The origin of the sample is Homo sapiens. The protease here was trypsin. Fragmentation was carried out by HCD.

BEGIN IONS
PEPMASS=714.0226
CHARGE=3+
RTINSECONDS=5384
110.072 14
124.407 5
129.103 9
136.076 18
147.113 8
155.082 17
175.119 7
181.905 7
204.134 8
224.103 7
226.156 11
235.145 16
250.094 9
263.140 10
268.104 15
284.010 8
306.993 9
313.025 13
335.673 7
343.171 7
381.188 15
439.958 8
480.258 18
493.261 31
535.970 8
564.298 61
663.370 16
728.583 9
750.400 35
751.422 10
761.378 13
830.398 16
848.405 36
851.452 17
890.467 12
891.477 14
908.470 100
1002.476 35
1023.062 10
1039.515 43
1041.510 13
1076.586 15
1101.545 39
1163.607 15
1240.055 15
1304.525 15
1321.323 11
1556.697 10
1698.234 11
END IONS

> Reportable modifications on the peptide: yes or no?
Yes, the following: carbamylation on the N-terminus.

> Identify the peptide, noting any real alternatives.
(carb)-SHLVHGSSPGVMGTSVATSASK, probability 99%

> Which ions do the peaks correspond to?
- 147.113: y1
- 493.261: y5
- 564.298: y6
- 663.370: y7
- 750.400: y8
- 851.452: y9
- 908.470: y10
- 1039.515: y11
- 268.104: b2
- 381.188: b3
- 480.258: b4
- 761.378: b7
- 848.405: b8
- 1002.476: b10
- 1101.545: b11
- 129.103: y1-H2O
- 890.467: y10-H2O
- 250.094: b2-H2O
- 830.398: b8-H2O
- 155.082: internal PG
- 110.072: imm(H)

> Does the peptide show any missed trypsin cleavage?
None were missed.